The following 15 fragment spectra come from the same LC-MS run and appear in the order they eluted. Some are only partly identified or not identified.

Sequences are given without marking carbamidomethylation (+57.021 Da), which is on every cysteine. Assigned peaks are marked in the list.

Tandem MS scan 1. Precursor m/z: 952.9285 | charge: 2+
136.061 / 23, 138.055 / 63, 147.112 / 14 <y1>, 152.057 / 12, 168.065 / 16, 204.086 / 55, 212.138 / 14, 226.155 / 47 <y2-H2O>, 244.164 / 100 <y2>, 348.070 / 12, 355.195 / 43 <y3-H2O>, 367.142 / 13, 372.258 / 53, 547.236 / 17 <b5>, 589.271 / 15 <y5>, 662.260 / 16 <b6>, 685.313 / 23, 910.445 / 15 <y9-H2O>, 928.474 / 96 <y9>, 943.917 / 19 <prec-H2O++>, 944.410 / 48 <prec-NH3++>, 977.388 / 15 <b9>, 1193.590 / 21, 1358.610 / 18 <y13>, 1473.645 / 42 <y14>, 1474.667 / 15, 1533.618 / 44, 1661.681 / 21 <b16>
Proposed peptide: DSTKDDNSNPGGKTDEPK (prob. 90%)

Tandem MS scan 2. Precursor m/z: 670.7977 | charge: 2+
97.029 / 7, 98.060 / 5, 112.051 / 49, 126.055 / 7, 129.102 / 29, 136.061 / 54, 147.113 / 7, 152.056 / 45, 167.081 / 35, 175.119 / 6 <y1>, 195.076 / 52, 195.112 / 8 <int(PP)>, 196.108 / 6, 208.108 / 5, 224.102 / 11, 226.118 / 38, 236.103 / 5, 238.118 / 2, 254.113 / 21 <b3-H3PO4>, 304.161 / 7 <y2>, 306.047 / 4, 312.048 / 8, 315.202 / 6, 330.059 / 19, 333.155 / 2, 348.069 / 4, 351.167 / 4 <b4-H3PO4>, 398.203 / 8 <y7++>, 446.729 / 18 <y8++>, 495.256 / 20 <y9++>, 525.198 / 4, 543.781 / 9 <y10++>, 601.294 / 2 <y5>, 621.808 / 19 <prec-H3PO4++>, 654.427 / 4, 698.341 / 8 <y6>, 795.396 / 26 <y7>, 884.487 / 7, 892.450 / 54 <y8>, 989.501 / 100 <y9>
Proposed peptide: SS[Phospho]PPPPPPAEER (prob. 75%); S[Phospho]SPPPPPPAEER (prob. 25%)
These differ only in where the modification sits.

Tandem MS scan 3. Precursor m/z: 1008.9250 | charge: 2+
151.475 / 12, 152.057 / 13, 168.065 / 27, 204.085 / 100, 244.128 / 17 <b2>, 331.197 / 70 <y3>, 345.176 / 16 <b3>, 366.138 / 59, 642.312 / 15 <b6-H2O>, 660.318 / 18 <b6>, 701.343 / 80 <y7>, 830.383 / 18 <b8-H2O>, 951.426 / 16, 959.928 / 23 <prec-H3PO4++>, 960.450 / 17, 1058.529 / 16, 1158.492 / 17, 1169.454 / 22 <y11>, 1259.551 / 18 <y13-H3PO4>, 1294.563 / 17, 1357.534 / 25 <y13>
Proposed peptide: DKTESVTSGPM[Oxidation]S[Phospho]PEGSPSK (prob. 80%); DKTESVTS[Phospho]GPM[Oxidation]SPEGSPSK (prob. 5%); something unlisted (prob. 15%)
These differ only in where the modification sits.

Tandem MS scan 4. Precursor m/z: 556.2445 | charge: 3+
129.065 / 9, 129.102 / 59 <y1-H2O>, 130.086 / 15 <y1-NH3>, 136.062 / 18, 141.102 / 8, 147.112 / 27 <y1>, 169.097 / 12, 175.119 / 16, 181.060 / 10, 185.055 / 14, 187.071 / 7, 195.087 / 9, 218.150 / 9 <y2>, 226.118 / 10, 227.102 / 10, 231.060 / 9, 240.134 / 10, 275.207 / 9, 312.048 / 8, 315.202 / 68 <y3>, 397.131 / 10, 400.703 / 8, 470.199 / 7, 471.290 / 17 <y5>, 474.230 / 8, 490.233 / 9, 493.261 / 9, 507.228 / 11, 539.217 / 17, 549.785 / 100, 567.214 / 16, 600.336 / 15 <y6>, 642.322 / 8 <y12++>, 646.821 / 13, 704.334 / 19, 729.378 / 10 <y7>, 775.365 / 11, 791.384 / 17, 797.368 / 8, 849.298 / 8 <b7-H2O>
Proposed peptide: ESS[Phospho]PEKEAEEGVPAK (prob. 80%); ES[Phospho]SPEKEAEEGVPAK (prob. 15%)
These differ only in where the modification sits.

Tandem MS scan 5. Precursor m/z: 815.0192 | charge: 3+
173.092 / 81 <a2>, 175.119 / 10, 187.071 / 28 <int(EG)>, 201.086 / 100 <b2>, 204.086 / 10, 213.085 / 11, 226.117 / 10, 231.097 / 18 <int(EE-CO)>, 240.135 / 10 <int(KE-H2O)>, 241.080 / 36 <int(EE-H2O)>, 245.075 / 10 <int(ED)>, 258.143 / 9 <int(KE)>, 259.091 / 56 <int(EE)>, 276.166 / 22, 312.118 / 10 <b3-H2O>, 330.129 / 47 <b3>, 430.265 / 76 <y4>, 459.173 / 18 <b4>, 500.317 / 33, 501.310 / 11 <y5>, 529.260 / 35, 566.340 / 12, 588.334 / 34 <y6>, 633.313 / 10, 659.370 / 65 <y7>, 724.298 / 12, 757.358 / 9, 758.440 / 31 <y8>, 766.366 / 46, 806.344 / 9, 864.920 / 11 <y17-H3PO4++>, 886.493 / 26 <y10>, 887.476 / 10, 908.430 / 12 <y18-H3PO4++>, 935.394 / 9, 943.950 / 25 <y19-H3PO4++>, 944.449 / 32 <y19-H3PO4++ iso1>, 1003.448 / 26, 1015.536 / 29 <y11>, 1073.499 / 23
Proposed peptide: AEEEAST[Phospho]EEEDKEGAVASAPSVK (prob. 70%); AEEEAS[Phospho]TEEEDKEGAVASAPSVK (prob. 30%)
These differ only in where the modification sits.

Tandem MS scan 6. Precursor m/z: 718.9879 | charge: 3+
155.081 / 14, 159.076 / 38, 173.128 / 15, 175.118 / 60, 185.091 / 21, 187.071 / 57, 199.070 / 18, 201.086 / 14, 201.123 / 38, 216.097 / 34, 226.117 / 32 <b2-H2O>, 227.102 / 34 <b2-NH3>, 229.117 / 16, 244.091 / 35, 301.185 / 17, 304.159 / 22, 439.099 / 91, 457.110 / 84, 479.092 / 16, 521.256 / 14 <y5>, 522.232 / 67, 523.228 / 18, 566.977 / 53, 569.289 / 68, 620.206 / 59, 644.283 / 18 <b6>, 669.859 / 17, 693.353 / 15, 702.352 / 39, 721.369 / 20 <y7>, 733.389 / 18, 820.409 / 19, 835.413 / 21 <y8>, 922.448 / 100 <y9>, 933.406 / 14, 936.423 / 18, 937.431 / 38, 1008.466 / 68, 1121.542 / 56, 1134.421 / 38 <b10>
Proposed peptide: KDGDEVCESNVSNSITSGEK (prob. 90%)

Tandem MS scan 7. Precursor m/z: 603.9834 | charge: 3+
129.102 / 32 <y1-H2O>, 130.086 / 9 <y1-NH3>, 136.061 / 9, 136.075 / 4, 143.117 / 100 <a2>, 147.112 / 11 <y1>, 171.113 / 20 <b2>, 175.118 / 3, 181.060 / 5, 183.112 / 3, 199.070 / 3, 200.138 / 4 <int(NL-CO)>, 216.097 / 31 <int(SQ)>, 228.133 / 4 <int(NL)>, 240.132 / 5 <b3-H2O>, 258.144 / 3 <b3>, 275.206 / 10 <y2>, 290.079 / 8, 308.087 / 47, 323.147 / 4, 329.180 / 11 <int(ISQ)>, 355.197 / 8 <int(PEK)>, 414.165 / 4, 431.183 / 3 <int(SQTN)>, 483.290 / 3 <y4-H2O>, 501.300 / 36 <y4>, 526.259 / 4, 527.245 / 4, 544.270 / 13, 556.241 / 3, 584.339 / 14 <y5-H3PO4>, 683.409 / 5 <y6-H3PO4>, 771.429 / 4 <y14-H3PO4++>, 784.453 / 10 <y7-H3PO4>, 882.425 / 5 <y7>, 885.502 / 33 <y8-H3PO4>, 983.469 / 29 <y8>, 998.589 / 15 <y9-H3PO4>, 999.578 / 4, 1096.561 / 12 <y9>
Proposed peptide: GISQTNLITTVT[Phospho]PEKK (prob. 98%)

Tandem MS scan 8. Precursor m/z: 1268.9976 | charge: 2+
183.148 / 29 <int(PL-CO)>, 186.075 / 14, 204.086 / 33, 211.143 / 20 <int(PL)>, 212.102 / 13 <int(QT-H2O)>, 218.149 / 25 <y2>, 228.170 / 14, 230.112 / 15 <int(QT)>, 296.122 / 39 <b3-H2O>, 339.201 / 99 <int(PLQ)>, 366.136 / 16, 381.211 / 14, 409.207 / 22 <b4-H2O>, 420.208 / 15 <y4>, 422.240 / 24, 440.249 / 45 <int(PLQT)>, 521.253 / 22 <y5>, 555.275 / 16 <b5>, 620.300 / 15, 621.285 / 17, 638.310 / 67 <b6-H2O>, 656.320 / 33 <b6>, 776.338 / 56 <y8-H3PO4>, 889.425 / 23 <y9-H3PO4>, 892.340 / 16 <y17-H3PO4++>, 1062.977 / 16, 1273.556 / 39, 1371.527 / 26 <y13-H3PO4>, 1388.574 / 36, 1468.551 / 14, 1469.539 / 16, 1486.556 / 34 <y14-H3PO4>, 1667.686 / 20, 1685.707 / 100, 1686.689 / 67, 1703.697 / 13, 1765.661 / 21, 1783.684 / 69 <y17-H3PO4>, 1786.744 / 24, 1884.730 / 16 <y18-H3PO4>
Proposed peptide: ESPLQTPAEDGS[Phospho]EELGS[Phospho]ETSDAK (prob. 90%)

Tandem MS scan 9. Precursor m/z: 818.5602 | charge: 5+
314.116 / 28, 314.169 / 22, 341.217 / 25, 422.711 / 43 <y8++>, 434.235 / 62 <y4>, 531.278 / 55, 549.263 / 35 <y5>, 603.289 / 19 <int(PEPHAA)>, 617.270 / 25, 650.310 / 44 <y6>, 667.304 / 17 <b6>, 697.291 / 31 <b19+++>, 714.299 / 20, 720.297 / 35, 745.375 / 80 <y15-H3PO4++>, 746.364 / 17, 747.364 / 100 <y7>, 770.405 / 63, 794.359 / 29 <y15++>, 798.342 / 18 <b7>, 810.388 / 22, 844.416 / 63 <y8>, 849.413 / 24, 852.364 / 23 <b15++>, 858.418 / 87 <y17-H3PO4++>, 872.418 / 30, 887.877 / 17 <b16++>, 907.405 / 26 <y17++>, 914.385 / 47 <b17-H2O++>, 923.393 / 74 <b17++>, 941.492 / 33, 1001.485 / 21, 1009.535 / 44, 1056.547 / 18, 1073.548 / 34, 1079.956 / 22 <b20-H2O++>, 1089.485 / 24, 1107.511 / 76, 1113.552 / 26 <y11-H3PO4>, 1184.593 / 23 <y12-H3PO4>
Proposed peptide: EETGHLMQAEDTSHHAAPM[Oxidation]SVPEPHAATVS[Phospho]PPTDGTTR (prob. 60%); EETGHLMQAEDTSHHAAPM[Oxidation]SVPEPHAAT[Phospho]VSPPTDGTTR (prob. 25%)
These differ only in where the modification sits.

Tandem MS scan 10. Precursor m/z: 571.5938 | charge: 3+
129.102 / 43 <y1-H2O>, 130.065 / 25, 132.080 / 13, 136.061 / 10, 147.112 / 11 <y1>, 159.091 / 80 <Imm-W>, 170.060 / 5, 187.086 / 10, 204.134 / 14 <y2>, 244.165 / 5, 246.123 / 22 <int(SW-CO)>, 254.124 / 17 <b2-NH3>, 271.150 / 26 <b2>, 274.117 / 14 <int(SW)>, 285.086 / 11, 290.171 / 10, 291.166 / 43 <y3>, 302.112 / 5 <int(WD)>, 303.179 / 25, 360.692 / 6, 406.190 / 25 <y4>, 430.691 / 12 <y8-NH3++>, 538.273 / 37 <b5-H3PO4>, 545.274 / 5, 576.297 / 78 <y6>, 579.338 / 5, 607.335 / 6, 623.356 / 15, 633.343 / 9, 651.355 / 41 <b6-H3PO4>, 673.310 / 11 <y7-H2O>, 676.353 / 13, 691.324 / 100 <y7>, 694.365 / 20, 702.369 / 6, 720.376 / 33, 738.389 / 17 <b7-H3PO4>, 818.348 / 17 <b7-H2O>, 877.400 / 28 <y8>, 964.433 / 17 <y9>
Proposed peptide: NRPTS[Phospho]ISWDGLDSGK (prob. 55%); NRPT[Phospho]SISWDGLDSGK (prob. 45%)
These differ only in where the modification sits.

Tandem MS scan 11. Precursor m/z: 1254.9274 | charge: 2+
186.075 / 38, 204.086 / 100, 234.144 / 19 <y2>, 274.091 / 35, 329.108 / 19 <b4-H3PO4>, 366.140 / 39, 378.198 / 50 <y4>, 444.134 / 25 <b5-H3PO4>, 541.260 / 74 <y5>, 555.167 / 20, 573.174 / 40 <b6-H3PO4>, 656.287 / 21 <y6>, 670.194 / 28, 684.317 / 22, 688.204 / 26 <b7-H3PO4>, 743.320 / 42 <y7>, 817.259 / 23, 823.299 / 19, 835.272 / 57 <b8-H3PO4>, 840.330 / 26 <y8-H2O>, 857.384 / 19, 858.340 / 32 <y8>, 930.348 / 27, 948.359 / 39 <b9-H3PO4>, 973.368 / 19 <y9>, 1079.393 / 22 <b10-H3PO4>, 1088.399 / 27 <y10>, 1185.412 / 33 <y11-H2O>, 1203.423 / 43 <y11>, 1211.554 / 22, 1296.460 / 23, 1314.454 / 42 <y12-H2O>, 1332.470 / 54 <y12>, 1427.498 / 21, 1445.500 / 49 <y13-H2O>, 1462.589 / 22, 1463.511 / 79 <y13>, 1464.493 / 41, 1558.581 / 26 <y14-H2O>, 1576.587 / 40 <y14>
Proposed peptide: DSGS[Phospho]DEDFLMEDDDDSDYGSSK (prob. 60%); DS[Phospho]GSDEDFLMEDDDDSDYGSSK (prob. 40%)
These differ only in where the modification sits.

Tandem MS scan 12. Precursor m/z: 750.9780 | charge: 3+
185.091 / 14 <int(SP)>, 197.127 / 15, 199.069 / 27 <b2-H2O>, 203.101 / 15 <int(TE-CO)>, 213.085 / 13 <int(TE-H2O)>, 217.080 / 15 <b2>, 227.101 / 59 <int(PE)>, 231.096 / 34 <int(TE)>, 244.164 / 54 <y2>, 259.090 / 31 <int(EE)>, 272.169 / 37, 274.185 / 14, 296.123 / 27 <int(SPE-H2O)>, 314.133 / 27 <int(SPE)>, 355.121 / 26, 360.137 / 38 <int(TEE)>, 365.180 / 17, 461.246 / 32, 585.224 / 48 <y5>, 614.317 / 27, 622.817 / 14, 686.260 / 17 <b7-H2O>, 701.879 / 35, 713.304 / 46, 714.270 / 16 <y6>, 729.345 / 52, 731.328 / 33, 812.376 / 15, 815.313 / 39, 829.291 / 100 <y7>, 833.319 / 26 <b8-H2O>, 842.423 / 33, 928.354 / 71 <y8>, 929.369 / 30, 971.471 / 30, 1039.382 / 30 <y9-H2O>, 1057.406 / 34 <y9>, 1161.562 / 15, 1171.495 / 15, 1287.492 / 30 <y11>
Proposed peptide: ESSSPESFITEEVDESSS[Phospho]PK (prob. 75%); ESSSPESFITEEVDESS[Phospho]SPK (prob. 10%); ESSSPESFITEEVDES[Phospho]SSPK (prob. 5%)
These differ only in where the modification sits.

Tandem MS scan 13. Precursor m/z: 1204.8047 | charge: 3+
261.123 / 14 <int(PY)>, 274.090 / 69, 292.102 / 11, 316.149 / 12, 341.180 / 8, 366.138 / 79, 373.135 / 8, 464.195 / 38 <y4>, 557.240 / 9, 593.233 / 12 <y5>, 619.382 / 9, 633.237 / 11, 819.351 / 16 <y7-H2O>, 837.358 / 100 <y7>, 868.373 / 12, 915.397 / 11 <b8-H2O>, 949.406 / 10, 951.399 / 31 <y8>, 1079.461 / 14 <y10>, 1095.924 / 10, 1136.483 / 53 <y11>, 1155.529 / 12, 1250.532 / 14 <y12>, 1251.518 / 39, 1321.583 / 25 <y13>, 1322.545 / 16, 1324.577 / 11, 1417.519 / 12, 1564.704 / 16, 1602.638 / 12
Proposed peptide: GQPYATEWSDDESGNPFGGS[Phospho]EANGGANPFEDDSK (prob. 20%); GQPYAT[Phospho]EWSDDESGNPFGGSEANGGANPFEDDSK (prob. 15%); GQPYATEWSDDES[Phospho]GNPFGGSEANGGANPFEDDSK (prob. 10%); GQPYATEWS[Phospho]DDESGNPFGGSEANGGANPFEDDSK (prob. 10%); something unlisted (prob. 45%)
These differ only in where the modification sits.

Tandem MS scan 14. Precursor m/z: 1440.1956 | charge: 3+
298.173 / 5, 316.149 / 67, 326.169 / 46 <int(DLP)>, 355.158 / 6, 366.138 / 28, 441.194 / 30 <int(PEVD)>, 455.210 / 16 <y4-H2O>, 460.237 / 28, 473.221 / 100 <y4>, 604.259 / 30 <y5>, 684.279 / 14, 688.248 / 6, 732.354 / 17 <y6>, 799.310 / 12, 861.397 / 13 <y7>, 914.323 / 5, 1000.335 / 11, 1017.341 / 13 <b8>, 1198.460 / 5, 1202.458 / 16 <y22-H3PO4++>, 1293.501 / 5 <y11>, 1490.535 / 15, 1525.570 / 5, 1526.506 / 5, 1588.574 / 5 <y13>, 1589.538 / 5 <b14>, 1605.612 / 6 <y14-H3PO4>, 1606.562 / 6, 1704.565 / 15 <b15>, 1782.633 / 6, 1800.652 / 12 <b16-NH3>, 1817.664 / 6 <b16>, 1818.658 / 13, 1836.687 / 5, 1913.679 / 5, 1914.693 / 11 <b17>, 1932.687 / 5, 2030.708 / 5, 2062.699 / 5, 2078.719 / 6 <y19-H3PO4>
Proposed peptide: FSEM[Oxidation]MNNM[Oxidation]GGDEDVDLPEVDGADDDS[Phospho]QDSDDEKMPDLE (prob. 30%); FSEM[Oxidation]M[Oxidation]NNMGGDEDVDLPEVDGADDDS[Phospho]QDSDDEKMPDLE (prob. 30%); FSEMM[Oxidation]NNM[Oxidation]GGDEDVDLPEVDGADDDS[Phospho]QDSDDEKMPDLE (prob. 30%); something unlisted (prob. 10%)
These differ only in where the modification sits.

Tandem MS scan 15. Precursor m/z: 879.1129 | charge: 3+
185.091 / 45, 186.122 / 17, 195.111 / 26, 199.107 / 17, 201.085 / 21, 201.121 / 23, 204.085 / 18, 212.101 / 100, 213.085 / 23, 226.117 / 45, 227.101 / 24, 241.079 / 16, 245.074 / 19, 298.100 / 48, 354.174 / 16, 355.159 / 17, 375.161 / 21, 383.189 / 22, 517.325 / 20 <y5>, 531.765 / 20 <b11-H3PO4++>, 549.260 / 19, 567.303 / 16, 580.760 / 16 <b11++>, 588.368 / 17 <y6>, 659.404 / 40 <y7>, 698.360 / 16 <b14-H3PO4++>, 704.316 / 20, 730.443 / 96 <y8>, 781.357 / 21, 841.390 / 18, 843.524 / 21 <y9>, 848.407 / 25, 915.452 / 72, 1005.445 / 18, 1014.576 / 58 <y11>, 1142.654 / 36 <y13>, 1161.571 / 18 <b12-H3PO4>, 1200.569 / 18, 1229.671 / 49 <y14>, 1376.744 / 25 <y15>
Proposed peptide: T[Phospho]KEQASHLGGAVFSGAGNIAAATGLVK (prob. 60%); TKEQAS[Phospho]HLGGAVFSGAGNIAAATGLVK (prob. 25%)
These differ only in where the modification sits.

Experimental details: The study's record names Macaca mulatta and Rattus norvegicus. Sample conditions: material: dorsolateral prefrontal cortex; time: 19.5 years of age; age group: aged, low tau phosphorylation; extract: heat-stable fraction, TiO2 phosphopeptide enrichment. The protease here was trypsin. For these measurements the instrument was Q Exactive.